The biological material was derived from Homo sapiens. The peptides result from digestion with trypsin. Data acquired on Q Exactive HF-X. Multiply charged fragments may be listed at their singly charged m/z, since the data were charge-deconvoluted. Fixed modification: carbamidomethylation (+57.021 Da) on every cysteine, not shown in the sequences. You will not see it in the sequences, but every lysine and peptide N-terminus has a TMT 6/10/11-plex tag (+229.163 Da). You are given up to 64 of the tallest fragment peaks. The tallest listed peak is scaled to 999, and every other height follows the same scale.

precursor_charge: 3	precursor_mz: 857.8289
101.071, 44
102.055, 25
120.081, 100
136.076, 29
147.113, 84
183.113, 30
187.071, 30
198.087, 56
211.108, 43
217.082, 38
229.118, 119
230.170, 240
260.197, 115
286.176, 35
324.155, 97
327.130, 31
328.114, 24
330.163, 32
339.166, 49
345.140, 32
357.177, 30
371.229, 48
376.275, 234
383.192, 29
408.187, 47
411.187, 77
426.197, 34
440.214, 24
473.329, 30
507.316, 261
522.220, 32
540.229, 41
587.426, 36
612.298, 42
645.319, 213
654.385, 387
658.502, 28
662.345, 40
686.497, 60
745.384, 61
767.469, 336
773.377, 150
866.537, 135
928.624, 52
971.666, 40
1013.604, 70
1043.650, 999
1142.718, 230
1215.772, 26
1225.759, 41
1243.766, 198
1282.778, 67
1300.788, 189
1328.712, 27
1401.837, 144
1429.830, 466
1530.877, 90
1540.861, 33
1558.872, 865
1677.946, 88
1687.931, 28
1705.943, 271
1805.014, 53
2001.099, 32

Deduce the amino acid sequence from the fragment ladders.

The uncharged mass of the precursor at m/z 857.8289 (3+) is 2570.465 Da.

y series from the C-terminal end, starting value H2O + H+ (19.018):
y1 376.275: +357.257 = K(+229.16)
y2 507.316: +131.041 = M
y3 654.385: +147.069 = F
y4 767.469: +113.084 = L/I
y5 866.537: +99.068 = V
y6 1013.604: +147.067 = F
y(n) 1328.712: +315.108 = a gap that may be E + W (this step gives no order)
Going from the last y ion to the whole peptide (MH+): 1242.76 = a gap, left open

b ladder, read from the N-terminal end, beginning with a proton (1.007):
b1 587.426: +586.419 = K(+229.16) with the terminal +229.16
b2 686.497: +99.071 = V
b4 928.624: +242.127 = a gap that may be E + L/I (this step gives no order)
b5 1043.650: +115.026 = D
b6 1142.718: +99.068 = V
b7 1243.766: +101.048 = T
b8 1300.788: +57.022 = G
b9 1429.830: +129.042 = E
b10 1558.872: +129.042 = E
b11 1705.943: +147.071 = F
b12 1805.014: +99.071 = V

Combined: KV[242.127]DVTGEEFVLFMK. These steps give only the mass of each gap. L = Leu or Ile.

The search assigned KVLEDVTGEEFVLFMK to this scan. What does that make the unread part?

242.127 Da is LE, whose residues add up to 242.127.
The whole peptide comes to 2570.464 Da, against 2570.465 measured.

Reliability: firm
Peak annotations:
- 102.06: immonium E
- 120.08: immonium F
- 187.07: GE internal
- 230.17: whole tag
- 376.28: y1
- 507.32: y2
- 587.43: b1
- 654.39: y3
- 658.50: a2
- 686.50: b2
- 767.47: y4
- 866.54: y5
- 928.62: b4
- 1013.60: y6
- 1043.65: b5
- 1142.72: b6
- 1215.77: a7
- 1225.76: b7-H2O
- 1243.77: b7
- 1282.78: b8-H2O
- 1300.79: b8
- 1328.71: y9
- 1401.84: a9
- 1429.83: b9
- 1530.88: a10
- 1540.86: b10-H2O
- 1558.87: b10
- 1677.95: a11
- 1687.93: b11-H2O
- 1705.94: b11
- 1805.01: b12